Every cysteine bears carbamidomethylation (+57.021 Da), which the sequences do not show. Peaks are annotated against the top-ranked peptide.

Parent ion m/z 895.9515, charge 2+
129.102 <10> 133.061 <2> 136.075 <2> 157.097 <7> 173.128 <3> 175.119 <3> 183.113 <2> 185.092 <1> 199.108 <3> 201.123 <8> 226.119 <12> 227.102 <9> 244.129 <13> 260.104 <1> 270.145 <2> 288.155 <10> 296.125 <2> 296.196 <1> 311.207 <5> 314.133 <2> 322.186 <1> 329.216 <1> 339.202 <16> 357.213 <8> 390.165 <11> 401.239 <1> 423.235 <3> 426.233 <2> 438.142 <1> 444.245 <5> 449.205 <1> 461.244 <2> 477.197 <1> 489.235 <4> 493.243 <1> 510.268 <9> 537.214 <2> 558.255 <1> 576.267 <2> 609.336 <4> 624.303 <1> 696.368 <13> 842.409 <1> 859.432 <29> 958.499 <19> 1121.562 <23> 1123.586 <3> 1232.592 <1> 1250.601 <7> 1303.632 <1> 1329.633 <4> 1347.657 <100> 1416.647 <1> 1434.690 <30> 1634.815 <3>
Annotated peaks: {"a1+": 129.102, "Y immonium": 136.075, "b1+": 157.097, "SL-CO internal": 173.128, "y1+": 175.119, "SL-H2O internal": 183.113, "SP internal": 185.092, "PE-CO internal": 199.108, "SL internal": 201.123, "b2-H2O+": 226.119, "PE internal": 227.102, "b2+": 244.129, "SLS-H2O internal": 270.145, "SLS internal": 288.155, "SPE-H2O internal": 296.125, "SPE internal": 314.133, "y2+": 322.186, "a3+": 329.216, "b3-H2O+": 339.202, "b3+": 357.213, "PEY internal": 390.165, "y3+": 423.235, "b4-H2O+": 426.233, "b4+": 444.245, "SPEY internal": 477.197, "PEYV internal": 489.235, "y4-NH3+": 493.243, "y4+": 510.268, "y5+": 609.336, "y6+": 696.368, "y7-NH3+": 842.409, "y7+": 859.432, "y8+": 958.499, "y9+": 1121.562, "y10-H2O+": 1232.592, "y10+": 1250.601, "y11+": 1347.657, "y12+": 1434.690, "y14+": 1634.815}
Peptide: (carb)-ISLSPEYVYSVSTFR (fairly confident)
PTMs: carbamylation on the N-terminus
Theoretical neutral mass: 1789.8887 Da
Precursor mass error: -0.1 ppm
Matched intensity: 93%
Bonds covered: 14 of 14
Protein match: Collagen alpha-3(VI) chain (Col6a3, E9PWQ3)
Position in protein: 1378-1392
Organism: Mus musculus
Precursor neutral mass: 1789.888 Da

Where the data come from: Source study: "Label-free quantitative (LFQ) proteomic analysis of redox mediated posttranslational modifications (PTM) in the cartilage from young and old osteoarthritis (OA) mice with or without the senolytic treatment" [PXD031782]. The analysed material came from Mus musculus. Sample conditions: strain: C57BL/6; material: knee joint cartilage; health: osteoarthritis (anterior cruciate ligament transection). Peptides were generated by digestion with trypsin. Run on Q Exactive HF.